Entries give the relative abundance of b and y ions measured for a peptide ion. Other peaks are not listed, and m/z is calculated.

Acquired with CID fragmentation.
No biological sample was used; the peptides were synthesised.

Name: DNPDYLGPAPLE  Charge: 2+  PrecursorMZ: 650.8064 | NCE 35
mass=261.145;height=3[y2]  mass=358.197;height=10[y3]  mass=442.157;height=2[b4]  mass=526.287;height=5[y5]  mass=583.309;height=96[y6]  mass=605.220;height=19[b5]  mass=696.393;height=25[y7]  mass=718.304;height=100[b6]
mass=775.326;height=5[b7]  mass=859.456;height=3[y8]  mass=943.416;height=13[b9]  mass=1040.468;height=2[b10]  mass=1071.536;height=3[y10]  mass=1153.552;height=9[b11]

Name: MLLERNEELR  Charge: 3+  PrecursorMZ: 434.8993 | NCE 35
mass=245.132;height=9[b2]  mass=288.203;height=2[y2]  mass=358.216;height=1[b3]  mass=408.720;height=2[y6^2]  mass=417.246;height=2[y3]  mass=473.241;height=6[y7^2]  mass=529.783;height=100[y8^2]  mass=586.325;height=34[y9^2]

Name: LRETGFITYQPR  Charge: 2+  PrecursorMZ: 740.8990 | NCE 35
mass=270.192;height=13[b2]  mass=272.172;height=15[y2]  mass=352.690;height=4[b6^2]  mass=389.216;height=9[y6^2]  mass=399.235;height=13[b3]  mass=400.230;height=13[y3]  mass=409.232;height=2[b7^2]  mass=459.756;height=9[b8^2]
mass=462.751;height=4[y7^2]  mass=491.261;height=6[y8^2]  mass=500.283;height=13[b4]  mass=541.287;height=9[b9^2]  mass=541.785;height=11[y9^2]  mass=557.304;height=15[b5]  mass=563.294;height=28[y4]  mass=605.317;height=11[b10^2]
mass=606.306;height=11[y10^2]  mass=653.843;height=17[b11^2]  mass=664.341;height=68[y5]  mass=684.357;height=100[y11^2]  mass=704.373;height=34[b6]  mass=777.425;height=40[y6]  mass=817.457;height=28[b7]  mass=918.504;height=28[b8]
mass=924.494;height=23[y7]  mass=981.515;height=43[y8]  mass=1081.568;height=30[b9]  mass=1082.563;height=68[y9]  mass=1209.626;height=66[b10]  mass=1211.605;height=74[y10]  mass=1306.679;height=6[b11]

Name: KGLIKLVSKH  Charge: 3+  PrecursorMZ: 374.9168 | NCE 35
mass=156.077;height=44[y1]  mass=235.640;height=4[y4^2]  mass=270.697;height=1[b5^2]  mass=284.172;height=2[y2]  mass=292.182;height=32[y5^2]  mass=299.208;height=1[b3]  mass=327.239;height=6[b6^2]  mass=356.229;height=3[y6^2]
mass=412.292;height=9[b4]  mass=420.289;height=1[b8^2]  mass=469.313;height=3[y8^2]  mass=470.272;height=18[y4]  mass=484.337;height=100[b9^2]  mass=497.824;height=43[y9^2]  mass=540.387;height=13[b5]  mass=583.356;height=6[y5]
mass=653.471;height=1[b6]  mass=711.451;height=1[y6]  mass=752.539;height=3[b7]  mass=839.571;height=10[b8]

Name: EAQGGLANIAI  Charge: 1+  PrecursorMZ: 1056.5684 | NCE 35
mass=556.273;height=8[b6]  mass=627.310;height=11[b7]  mass=728.430;height=7[y8]  mass=741.353;height=9[b8]  mass=854.437;height=98[b9]  mass=856.489;height=14[y9]  mass=925.474;height=100[b10]  mass=927.526;height=5[y10]

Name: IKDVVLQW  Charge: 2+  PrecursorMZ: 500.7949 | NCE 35
mass=205.097;height=45[y1]  mass=242.186;height=35[b2]  mass=333.156;height=41[y2]  mass=334.721;height=2[b6^2]  mass=357.213;height=3[b3]  mass=398.750;height=8[b7^2]  mass=444.253;height=9[y7^2]  mass=446.240;height=65[y3]
mass=456.282;height=39[b4]  mass=545.308;height=30[y4]  mass=555.350;height=90[b5]  mass=644.377;height=2[y5]  mass=668.434;height=61[b6]  mass=759.404;height=36[y6]  mass=796.493;height=100[b7]  mass=887.499;height=5[y7]

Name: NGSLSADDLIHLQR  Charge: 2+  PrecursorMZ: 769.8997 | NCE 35
mass=259.104;height=3[b3]  mass=303.178;height=10[y2]  mass=372.188;height=2[b4]  mass=416.262;height=22[y3]  mass=459.220;height=2[b5]  mass=530.257;height=1[b6]  mass=553.320;height=100[y4]  mass=584.309;height=12[y10^2]
mass=640.852;height=19[y11^2]  mass=645.284;height=7[b7]  mass=666.405;height=28[y5]  mass=682.844;height=1[b13^2]  mass=684.367;height=18[y12^2]  mass=712.878;height=12[y13^2]  mass=760.311;height=28[b8]  mass=779.489;height=22[y6]
mass=873.395;height=8[b9]  mass=894.516;height=32[y7]  mass=986.479;height=12[b10]  mass=1009.543;height=39[y8]  mass=1080.580;height=36[y9]  mass=1123.538;height=22[b11]  mass=1167.612;height=57[y10]  mass=1236.622;height=20[b12]
mass=1280.696;height=12[y11]  mass=1364.680;height=10[b13]

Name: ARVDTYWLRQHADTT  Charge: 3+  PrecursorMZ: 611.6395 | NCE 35
mass=221.113;height=2[y2]  mass=442.241;height=15[b4]  mass=543.289;height=4[b5]  mass=544.236;height=7[y5]  mass=564.283;height=4[y9^2]  mass=581.312;height=13[b9^2]  mass=645.815;height=20[y10^2]  mass=696.339;height=13[y11^2]
mass=706.352;height=13[b6]  mass=713.871;height=100[b11^2]  mass=749.389;height=57[b12^2]  mass=803.386;height=4[y13^2]  mass=806.903;height=74[b13^2]  mass=828.396;height=4[y7]  mass=857.426;height=7[b14^2]  mass=892.431;height=4[b7]
mass=941.480;height=2[y8]

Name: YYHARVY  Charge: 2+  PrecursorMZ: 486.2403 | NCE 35
mass=182.081;height=2[y1]  mass=281.150;height=2[y2]  mass=323.177;height=100[y5^2]  mass=327.134;height=6[b2]  mass=346.169;height=8[b5^2]  mass=395.703;height=16[b6^2]  mass=404.709;height=15[y6^2]  mass=437.251;height=7[y3]
mass=464.193;height=19[b3]  mass=508.288;height=29[y4]  mass=535.230;height=2[b4]  mass=645.347;height=40[y5]  mass=691.331;height=4[b5]  mass=790.399;height=2[b6]  mass=808.410;height=2[y6]